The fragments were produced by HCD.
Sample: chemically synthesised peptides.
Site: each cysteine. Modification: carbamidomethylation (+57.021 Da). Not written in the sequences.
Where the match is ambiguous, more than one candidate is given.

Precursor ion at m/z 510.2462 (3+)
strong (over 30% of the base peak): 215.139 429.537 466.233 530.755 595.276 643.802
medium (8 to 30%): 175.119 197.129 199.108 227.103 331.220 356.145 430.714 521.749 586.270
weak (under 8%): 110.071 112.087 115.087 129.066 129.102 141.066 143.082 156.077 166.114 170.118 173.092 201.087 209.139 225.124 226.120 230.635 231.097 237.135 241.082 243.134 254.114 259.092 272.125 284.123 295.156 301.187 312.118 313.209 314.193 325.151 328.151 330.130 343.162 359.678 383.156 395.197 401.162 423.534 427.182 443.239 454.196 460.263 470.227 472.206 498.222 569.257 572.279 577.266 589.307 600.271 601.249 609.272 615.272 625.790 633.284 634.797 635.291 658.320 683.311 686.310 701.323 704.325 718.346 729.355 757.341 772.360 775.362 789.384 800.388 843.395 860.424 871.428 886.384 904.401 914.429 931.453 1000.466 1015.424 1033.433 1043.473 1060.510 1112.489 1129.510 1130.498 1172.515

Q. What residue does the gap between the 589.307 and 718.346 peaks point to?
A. Between the peaks lies a gap of 129.039, matching glutamate (E), for which the residue mass is 129.043.

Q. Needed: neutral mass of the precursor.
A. By the relation M = (m/z − 1.00728) × 3, M is 1527.717 Da.

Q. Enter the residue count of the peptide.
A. Residues: 13.

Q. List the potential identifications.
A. ELPEEAAAEEERR
Confidence in the match: very high

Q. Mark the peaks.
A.
Imm-R-NH3 112.087
int. AA-CO 115.087
int. AA 143.082
y2++ 166.114
int. EA-CO 173.092
y1+ 175.119
int. PE-CO 199.108
int. EA 201.087
a2+ 215.139
b2-H2O+ 225.124
int. PE 227.103
y3++ 230.635
int. EE-CO 231.097
int. EE-H2O 241.082
b2+ 243.134
int. EAA-H2O 254.114
int. EE 259.092
int. EAA 272.125
y4++ 295.156
int. EEA-H2O 312.118
y2-H2O+ 313.209
y2-NH3+ 314.193
int. EEA 330.130
y2+ 331.220
int. EAAA 343.162
int. PEE 356.145
y5++ 359.678
y6++ 395.197
int. PEEA 427.182
y11+++ 429.537
y7++ 430.714
y3-NH3+ 443.239
y3+ 460.263
y8++ 466.233
int. PEEAA 498.222
y9-H2O++ 521.749
y9++ 530.755
int. PEEAAA 569.257
y4-NH3+ 572.279
y10-H2O++ 586.270
y4+ 589.307
y10++ 595.276
y11-H2O++ 634.797
y11-NH3++ 635.291
y11++ 643.802
y5-NH3+ 701.323
y5+ 718.346
y6-NH3+ 772.360
y6+ 789.384
y7-NH3+ 843.395
y7+ 860.424
y8-NH3+ 914.429
y8+ 931.453
y9-NH3+ 1043.473
y9+ 1060.510
y10-NH3+ 1172.515